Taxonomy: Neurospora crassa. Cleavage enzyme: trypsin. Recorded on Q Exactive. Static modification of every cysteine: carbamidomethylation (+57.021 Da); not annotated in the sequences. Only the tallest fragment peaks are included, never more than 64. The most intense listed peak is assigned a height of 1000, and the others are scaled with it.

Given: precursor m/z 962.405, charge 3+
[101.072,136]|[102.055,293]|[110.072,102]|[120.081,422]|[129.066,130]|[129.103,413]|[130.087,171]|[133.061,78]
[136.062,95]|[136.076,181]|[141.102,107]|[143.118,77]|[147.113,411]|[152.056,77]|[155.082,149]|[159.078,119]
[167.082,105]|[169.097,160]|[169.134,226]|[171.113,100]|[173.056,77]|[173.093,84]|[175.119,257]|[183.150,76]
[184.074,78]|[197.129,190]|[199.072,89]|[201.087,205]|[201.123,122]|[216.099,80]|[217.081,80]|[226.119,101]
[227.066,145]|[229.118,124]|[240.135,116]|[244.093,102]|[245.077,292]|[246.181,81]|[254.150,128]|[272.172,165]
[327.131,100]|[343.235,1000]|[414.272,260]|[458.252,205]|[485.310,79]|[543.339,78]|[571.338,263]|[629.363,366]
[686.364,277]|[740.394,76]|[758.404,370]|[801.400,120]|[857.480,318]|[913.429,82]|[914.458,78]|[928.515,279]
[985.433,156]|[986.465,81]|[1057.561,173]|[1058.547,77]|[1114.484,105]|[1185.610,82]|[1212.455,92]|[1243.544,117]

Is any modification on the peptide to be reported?
Yes, the peptide bears phosphorylation on S8.

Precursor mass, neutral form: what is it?
In daltons, 2884.193, from (m/z − 1.00728) × 3.

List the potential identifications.
RGPFLDDS[+79.9663]DEEDEDGAEAVEGSAAPVK, probability 99%

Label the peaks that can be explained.
101.072 (internal-GA-CO) | 102.055 (Imm-E) | 120.081 (Imm-F) | 129.066 (internal-GA) | 129.103 (y1-H2O) | 130.087 (y1-NH3) | 141.102 (internal-AP-CO) | 143.118 (internal-AV-CO) | 147.113 (y1) | 155.082 (internal-GP) | 159.078 (internal-SA) | 169.097 (internal-AP) | 169.134 (internal-PV-CO) | 171.113 (internal-AV) | 173.056 (internal-DG) | 173.093 (internal-AE-CO) | 197.129 (internal-PV) | 201.087 (internal-AE) | 201.123 (internal-LD-CO) | 216.099 (internal-GSA) | 217.081 (internal-DE-CO) | 227.066 (internal-DE-H2O) | 229.118 (internal-LD) | 240.135 (internal-AAP) | 244.093 (internal-DGA) | 245.077 (internal-DE) | 246.181 (y2) | 343.235 (y3) | 414.272 (y4) | 458.252 (b4) | 485.310 (y5) | 543.339 (a5) | 571.338 (b5) | 629.363 (y7) | 686.364 (b6) | 740.394 (y8-H2O) | 758.404 (y8) | 801.400 (b7) | 857.480 (y9) | 928.515 (y10) | 985.433 (b9-H3PO4) | 1057.561 (y11) | 1114.484 (b10-H3PO4) | 1185.610 (y13) | 1212.455 (b10) | 1243.544 (b11-H3PO4)

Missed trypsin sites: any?
1, C-terminal to R1.

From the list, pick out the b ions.
b4, b5, b6, b7 and b10.

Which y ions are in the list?
y1, y2, y3, y4, y5, y7, y8, y9, y10, y11 and y13.